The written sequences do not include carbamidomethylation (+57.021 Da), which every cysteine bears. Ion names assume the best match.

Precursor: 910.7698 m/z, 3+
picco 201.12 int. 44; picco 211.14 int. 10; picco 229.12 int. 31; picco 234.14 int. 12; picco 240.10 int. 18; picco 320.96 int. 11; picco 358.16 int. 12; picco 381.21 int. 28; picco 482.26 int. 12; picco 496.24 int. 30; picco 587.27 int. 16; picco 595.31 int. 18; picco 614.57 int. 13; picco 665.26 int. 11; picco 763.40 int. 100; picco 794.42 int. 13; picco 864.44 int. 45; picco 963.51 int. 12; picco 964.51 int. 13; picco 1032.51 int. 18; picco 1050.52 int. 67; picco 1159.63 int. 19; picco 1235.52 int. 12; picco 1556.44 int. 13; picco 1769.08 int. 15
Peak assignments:
234.14,y2+ +SK
381.21,y3+ +F
496.24,y4+ +D
595.31,y5+ +V
763.40,y7+ +PA
864.44,y8+ +T
1050.52,y9+ +W
229.12,b2+ +DL
358.16,b3+ +E
587.27,b5+ +QT
1032.51,y9-H2O+
201.12,a2+
Peptide candidates:
1) DLEQTSSSLYSQNNIWTPAVDFSK 0.90
Mods: none
Chemical formula: C120H180N30O43
Calculated mass: 2729.2821 Da
Matched intensity: 71%
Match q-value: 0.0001
Organism: Sparus aurata
Observed mass: 2729.288 Da
Order not shown by the fragments: D1-L2, Q4-T5, S6-I15, P18-A19, S23-K24

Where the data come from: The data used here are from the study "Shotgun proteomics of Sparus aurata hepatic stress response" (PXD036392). organism=Sparus aurata. Sample conditions: material: liver; trial: net handling; time: 45 days. Protease for the digest: trypsin. Acquisition was done on Q Exactive.